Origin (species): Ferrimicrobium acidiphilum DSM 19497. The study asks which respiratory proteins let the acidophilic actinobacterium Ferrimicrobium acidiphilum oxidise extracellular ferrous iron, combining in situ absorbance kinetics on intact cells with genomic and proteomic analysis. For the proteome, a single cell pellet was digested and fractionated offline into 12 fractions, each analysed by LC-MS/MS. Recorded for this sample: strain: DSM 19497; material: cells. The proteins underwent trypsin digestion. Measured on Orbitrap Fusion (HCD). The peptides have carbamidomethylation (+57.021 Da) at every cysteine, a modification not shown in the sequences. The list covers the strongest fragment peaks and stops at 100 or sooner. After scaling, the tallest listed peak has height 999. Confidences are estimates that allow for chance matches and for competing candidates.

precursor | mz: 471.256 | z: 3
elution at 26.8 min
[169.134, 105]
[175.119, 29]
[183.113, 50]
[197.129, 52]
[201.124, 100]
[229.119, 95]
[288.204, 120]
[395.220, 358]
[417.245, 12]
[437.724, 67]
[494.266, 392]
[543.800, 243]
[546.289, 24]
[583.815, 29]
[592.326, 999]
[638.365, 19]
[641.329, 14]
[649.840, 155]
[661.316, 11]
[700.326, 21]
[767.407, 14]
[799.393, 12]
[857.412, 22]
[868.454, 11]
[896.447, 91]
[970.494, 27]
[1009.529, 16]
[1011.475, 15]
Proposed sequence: IDPVIGRDEEIR
Confidence in the match: 0.99
Modified residues: none; Elemental formula: C60H102N18O21; Explained intensity: 93%; Backbone bonds with an ion: 10 of 11; From protein: Chaperone protein ClpB (clpB, A0A0D8FVV8); Position in protein: 165-176; Taxon: Ferrimicrobium acidiphilum; Measured neutral mass: 1410.746 Da
Fragment annotation: 169.134 -> internal PV-CO, 175.119 -> y1, 197.129 -> internal PV, 201.124 -> a2, 229.119 -> b2, 288.204 -> y2, 395.220 -> y10^3, 417.245 -> y3, 437.724 -> y7^2, 494.266 -> y8^2, 543.800 -> y9^2, 546.289 -> y4, 583.815 -> y10-NH3^2, 592.326 -> y10^2, 638.365 -> internal PVIGRD, 641.329 -> y11-NH3^2, 649.840 -> y11^2, 661.316 -> y5, 857.412 -> y7-NH3, 970.494 -> y8-NH3